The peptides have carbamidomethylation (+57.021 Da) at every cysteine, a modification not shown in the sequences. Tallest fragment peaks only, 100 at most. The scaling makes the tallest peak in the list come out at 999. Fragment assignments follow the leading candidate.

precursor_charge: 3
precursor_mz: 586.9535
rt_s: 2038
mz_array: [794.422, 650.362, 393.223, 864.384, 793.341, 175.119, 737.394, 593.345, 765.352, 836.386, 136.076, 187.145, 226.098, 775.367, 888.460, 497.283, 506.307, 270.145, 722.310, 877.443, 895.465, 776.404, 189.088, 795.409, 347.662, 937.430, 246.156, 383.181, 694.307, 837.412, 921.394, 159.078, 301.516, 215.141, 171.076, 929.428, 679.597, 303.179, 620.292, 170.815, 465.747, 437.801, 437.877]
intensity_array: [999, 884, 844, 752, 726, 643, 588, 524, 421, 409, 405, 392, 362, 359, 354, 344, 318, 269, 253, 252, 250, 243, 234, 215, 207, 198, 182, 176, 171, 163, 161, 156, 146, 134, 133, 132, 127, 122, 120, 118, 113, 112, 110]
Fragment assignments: [(136.076, "imm Y"), (159.078, "internal-TG"), (175.119, "y1"), (189.088, "a2"), (246.156, "y2"), (393.223, "y3"), (506.307, "y4"), (593.345, "y5"), (650.362, "y6"), (722.310, "b6"), (737.394, "y7"), (765.352, "a7"), (776.404, "y8-H2O"), (793.341, "b7"), (794.422, "y8"), (836.386, "a8"), (864.384, "b8"), (877.443, "y9-H2O"), (895.465, "y9")]
Shortlist:
1. SEERGYAATGSGSIFAR | almost certain, 99%
Mods: none
Elemental formula: C74H115N23O27
Monoisotopic mass: 1757.8333 Da
Bonds covered: 11 of 16

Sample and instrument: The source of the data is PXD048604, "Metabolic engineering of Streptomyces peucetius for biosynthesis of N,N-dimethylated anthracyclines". Organism(s): Streptomyces peucetius subsp. caesius. Protease for the digest: trypsin. Instrument: Q Exactive HF; fragmentation: HCD.